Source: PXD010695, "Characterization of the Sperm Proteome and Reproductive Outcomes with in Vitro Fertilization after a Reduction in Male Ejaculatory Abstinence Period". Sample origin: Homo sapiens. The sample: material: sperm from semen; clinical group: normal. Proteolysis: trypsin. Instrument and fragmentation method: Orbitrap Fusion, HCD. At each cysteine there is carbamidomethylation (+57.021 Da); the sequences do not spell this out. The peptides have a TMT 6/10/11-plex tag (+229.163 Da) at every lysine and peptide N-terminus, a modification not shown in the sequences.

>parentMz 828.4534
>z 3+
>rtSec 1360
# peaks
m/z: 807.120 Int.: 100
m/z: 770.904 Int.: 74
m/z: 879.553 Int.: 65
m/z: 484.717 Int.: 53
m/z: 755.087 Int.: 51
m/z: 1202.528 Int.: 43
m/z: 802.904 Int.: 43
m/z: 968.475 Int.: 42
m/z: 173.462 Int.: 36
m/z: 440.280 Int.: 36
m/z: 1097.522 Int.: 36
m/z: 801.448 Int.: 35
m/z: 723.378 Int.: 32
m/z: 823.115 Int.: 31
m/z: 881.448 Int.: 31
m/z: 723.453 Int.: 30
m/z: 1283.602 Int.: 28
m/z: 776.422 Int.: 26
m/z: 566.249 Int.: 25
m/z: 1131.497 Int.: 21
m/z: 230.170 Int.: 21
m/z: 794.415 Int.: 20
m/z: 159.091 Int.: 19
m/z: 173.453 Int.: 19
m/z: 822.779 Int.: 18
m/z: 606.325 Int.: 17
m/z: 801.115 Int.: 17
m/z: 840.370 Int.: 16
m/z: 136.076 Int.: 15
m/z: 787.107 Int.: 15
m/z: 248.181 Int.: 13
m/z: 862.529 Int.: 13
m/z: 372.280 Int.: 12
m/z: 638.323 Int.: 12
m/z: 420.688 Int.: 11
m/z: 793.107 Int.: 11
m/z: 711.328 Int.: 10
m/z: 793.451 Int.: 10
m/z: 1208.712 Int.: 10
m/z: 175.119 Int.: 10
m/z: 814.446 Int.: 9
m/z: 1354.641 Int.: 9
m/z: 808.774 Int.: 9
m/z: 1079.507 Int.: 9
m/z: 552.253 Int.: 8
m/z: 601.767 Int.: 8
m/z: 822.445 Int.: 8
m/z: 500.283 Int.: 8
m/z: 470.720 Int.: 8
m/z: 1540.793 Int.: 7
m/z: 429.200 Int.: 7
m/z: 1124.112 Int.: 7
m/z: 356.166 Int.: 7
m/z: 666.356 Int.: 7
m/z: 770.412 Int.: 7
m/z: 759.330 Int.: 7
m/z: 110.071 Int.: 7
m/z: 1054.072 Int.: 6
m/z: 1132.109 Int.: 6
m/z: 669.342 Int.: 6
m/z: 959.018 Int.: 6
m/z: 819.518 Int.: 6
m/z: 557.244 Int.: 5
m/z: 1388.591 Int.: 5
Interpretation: M[Oxidation]IMATNRPDTLDPALLRPGR, 50%; MIM[Oxidation]ATNRPDTLDPALLRPGR, 10%
Precursor neutral mass: 2482.338 Da
Fragment assignments (best match): y_1 = 175.119, y_8 = 879.553, y_8 2+ = 440.280, y_11 = 1208.712, y_19 2+ = 1054.072, b_9 2+ = 638.323, b_12 2+ = 802.904, y_8-NH3 = 862.529, b_12-CH4SO = 1540.793, precursor-CH4SO 3+ = 807.120, precursor-H2O 3+ = 822.445, precursor-NH3 3+ = 822.779, cleaved tag = 230.170, precursor-NH3 3+ 13C = 823.115